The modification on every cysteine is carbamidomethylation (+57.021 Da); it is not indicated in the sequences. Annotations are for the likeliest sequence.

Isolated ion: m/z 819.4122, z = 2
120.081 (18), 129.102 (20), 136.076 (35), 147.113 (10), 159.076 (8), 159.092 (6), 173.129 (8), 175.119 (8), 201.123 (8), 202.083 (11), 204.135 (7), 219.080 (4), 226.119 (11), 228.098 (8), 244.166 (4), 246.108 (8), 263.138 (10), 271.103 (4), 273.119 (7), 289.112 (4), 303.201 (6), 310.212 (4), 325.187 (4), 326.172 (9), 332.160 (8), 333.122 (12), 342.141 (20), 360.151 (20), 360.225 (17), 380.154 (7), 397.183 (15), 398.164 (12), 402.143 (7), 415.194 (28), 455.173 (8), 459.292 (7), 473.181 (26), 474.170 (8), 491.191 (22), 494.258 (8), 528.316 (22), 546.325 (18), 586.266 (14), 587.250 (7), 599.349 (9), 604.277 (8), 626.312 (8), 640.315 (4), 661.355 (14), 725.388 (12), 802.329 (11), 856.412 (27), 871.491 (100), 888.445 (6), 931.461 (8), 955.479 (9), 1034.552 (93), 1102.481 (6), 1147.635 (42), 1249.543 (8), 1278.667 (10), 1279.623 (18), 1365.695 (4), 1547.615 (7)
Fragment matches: 871.49 y8; 1034.55 y9; 1147.64 y10; 136.08 Imm-Y; 473.18 b5-H2O; 491.19 b5; 528.32 y5-H2O; 360.15 b4; 129.10 y1-H2O; 342.14 b4-H2O; 546.33 y5; 360.23 y3; 586.27 b6-H2O; 661.36 y6; 333.12 int NSM; 202.08 int SN; 1278.67 y11; 147.11 y1; 326.17 int PID; 604.28 b6; 474.17 b5-NH3; 159.08 b2; 626.31 int PIDSVN; 587.25 b6-NH3; 459.29 y4; 273.12 b3; 271.10 int SNS-H2O; 289.11 int SNS; 219.08 int SM
Suggested sequence: ASNSMIYPIDSVNVK (prob. 0.99)
Mass error: -2.0 ppm
Explained intensity: 64%
Backbone bonds with an ion: 11 of 14
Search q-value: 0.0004
Protein: Metallo-beta-lactamase domain-containing protein 1 (PSYICH_LOCUS14665, A0A9P0D978)
Order not shown by the fragments: A1-S2, P8-I9, N13-V14

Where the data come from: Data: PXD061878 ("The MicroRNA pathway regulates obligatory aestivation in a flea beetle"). Organism of origin: Psylliodes chrysocephalus. The protein sample was treated with trypsin for digestion. Acquisition details: instrument Q Exactive, fragmentation HCD.